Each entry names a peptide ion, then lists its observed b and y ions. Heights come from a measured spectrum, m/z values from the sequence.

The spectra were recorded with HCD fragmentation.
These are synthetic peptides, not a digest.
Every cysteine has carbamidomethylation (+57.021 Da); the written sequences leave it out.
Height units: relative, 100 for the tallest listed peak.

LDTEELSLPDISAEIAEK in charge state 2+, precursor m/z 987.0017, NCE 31
147.11 3 y(1)
229.12 9 b(2)
276.16 4 y(2)
330.17 9 b(3)
347.19 12 y(3)
459.21 7 b(4)
460.28 12 y(4)
536.78 1 y(10)^2+
588.25 15 b(5)
660.36 6 y(6)
701.34 4 b(6)
747.39 15 y(7)
788.37 4 b(7)
860.47 10 y(8)
901.45 2 b(8)
975.50 3 y(9)
1072.55 100 y(10)
1185.64 18 y(11)
1272.67 30 y(12)
1385.75 10 y(13)
1514.79 4 y(14)

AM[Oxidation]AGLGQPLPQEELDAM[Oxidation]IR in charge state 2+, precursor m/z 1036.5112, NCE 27
175.12 5 y(1)
219.08 9 b(2)
288.20 4 y(2)
290.12 6 b(3)
347.14 12 b(4)
435.24 5 y(3)
460.22 23 b(5)
506.28 13 y(4)
517.24 12 b(6)
609.30 10 y(10)^2+
621.30 8 y(5)
645.30 51 b(7)
714.36 10 y(12)^2+
734.39 6 y(6)
742.36 3 b(8)
778.39 3 y(13)^2+
806.90 2 y(14)^2+
855.44 27 b(9)
863.43 7 y(7)
891.96 5 y(16)^2+
927.47 7 y(17)^2+
992.47 6 y(8)
1080.55 2 b(11)
1120.53 2 y(9)
1209.59 2 b(12)
1217.58 77 y(10)
1330.67 4 y(11)
1427.72 100 y(12)
1451.72 1 b(14)
1555.78 3 y(13)
1566.75 1 b(15)
1612.80 15 y(14)
1725.88 2 y(15)
1782.91 1 y(16)

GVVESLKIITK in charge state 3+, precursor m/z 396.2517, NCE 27
147.11 10 y(1)
157.10 16 b(2)
248.16 10 y(2)
256.17 1 b(3)
361.24 4 y(3)
401.77 18 y(7)^2+
466.29 28 y(8)^2+
474.33 6 y(4)
515.83 100 y(9)^2+
565.36 1 y(10)^2+
602.42 7 y(5)
715.51 5 y(6)
802.54 35 y(7)
931.58 10 y(8)

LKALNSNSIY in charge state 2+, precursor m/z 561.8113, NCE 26
182.08 100 y(1)
242.19 7 b(2)
295.17 10 y(2)
313.22 2 b(3)
371.22 3 b(7)^2+
414.73 17 b(8)^2+
426.31 4 b(4)
471.27 4 b(9)^2+
540.35 3 b(5)
583.27 1 y(5)
627.38 2 b(6)
697.32 3 y(6)
741.43 7 b(7)
828.46 74 b(8)
881.44 3 y(8)
941.54 68 b(9)
1009.53 2 y(9)

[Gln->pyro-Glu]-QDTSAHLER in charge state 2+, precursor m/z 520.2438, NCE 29
175.12 28 y(1)
227.07 2 b(2)
277.66 46 y(4)^2+
304.16 38 y(2)
313.17 21 y(5)^2+
328.11 12 b(3)
356.69 34 y(6)^2+
407.21 52 y(7)^2+
415.15 12 b(4)
417.25 73 y(3)
464.73 3 y(8)^2+
554.30 100 y(4)
623.24 40 b(6)
625.34 38 y(5)
712.37 19 y(6)
736.33 14 b(7)
813.42 3 y(7)
865.37 17 b(8)

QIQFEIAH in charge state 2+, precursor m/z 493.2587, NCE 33
156.08 100 y(1)
227.11 42 y(2)
242.15 10 b(2)
340.20 14 y(3)
370.21 2 b(3)
469.24 14 y(4)
616.31 24 y(5)
744.37 11 y(6)

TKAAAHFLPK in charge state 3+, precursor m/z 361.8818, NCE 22
147.11 7 y(1)
230.15 8 b(2)
244.17 22 y(2)
290.66 11 b(6)^2+
301.19 1 b(3)
321.19 9 y(5)^2+
356.71 12 y(6)^2+
357.25 5 y(3)
364.20 7 b(7)^2+
392.23 12 y(7)^2+
420.74 13 b(8)^2+
427.75 100 y(8)^2+
443.26 4 b(5)
469.27 4 b(9)^2+
491.80 18 y(9)^2+
504.32 10 y(4)
580.32 3 b(6)
641.38 3 y(5)
712.41 4 y(6)
727.39 1 b(7)
840.47 2 b(8)

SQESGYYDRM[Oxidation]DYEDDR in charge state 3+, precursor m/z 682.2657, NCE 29
175.12 11 y(1)
216.10 49 b(2)
290.15 29 y(2)
345.14 10 b(3)
405.17 3 y(3)
534.22 1 y(4)
558.22 7 y(8)^2+
615.74 4 y(9)^2+
697.28 27 y(5)
778.80 9 y(11)^2+
807.31 24 y(12)^2+
812.31 2 y(6)
850.83 63 y(13)^2+
915.35 100 y(14)^2+

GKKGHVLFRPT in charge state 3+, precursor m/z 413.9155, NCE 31
120.07 11 y(1)
186.12 13 b(2)
217.12 11 y(2)
254.65 20 b(5)^2+
304.19 34 b(6)^2+
317.19 5 y(5)^2+
360.73 7 b(7)^2+
373.22 7 y(3)
435.25 14 y(7)^2+
463.76 12 y(8)^2+
508.30 28 b(5)
520.29 75 y(4)
527.81 57 y(9)^2+
607.37 6 b(6)
633.37 100 y(5)
732.44 26 y(6)
926.52 4 y(8)

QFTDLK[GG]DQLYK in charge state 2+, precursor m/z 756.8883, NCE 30
147.11 56 y(1)
276.13 32 b(2)
310.18 84 y(2)
377.18 9 b(3)
423.26 31 y(3)
454.75 4 y(6)^2+
492.21 6 b(4)
511.29 23 y(7)^2+
551.32 38 y(4)
568.80 8 y(8)^2+
619.32 16 y(9)^2+
666.35 89 y(5)
692.86 6 y(10)^2+
908.48 100 y(6)
962.46 6 b(7)
1021.57 59 y(7)
1136.59 50 y(8)
1237.64 100 y(9)